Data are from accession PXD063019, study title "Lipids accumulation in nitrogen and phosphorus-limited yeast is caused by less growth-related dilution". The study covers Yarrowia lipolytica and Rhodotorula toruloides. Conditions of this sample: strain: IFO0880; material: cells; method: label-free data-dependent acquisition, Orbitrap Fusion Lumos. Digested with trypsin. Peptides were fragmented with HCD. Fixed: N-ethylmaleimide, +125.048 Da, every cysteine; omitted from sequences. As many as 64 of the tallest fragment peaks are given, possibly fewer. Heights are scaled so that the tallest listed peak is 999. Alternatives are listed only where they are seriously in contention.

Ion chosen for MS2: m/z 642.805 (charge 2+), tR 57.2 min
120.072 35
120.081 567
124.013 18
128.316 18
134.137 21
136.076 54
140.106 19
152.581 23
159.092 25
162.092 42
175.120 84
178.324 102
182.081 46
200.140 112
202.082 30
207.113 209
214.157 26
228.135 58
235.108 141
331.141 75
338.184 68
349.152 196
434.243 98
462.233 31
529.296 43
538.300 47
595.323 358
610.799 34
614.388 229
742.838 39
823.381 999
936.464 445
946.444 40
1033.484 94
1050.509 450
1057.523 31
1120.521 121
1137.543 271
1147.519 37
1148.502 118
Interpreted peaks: [(175.12, "y1+"), (338.18, "y2+"), (538.30, "y4+"), (595.32, "y5+"), (823.38, "y6+"), (936.46, "y7+"), (1050.51, "y8+"), (1137.54, "y9+"), (235.11, "b2+"), (349.15, "b3+"), (462.23, "b4+"), (1033.48, "y8-NH3+"), (1120.52, "y9-NH3+"), (331.14, "b3-H2O+"), (207.11, "a2+"), (434.24, "a4+"), (200.14, "int(NL-CO)"), (202.08, "int(SN)"), (228.14, "int(NL)"), (120.08, "immonium F"), (136.08, "immonium Y")]
First choice: FSNLCGTVYR 0.99
Theoretical neutral mass: 1283.5969 Da
Share of listed intensity explained: 83%
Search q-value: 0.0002
Residues the ladder does not order: T7-V8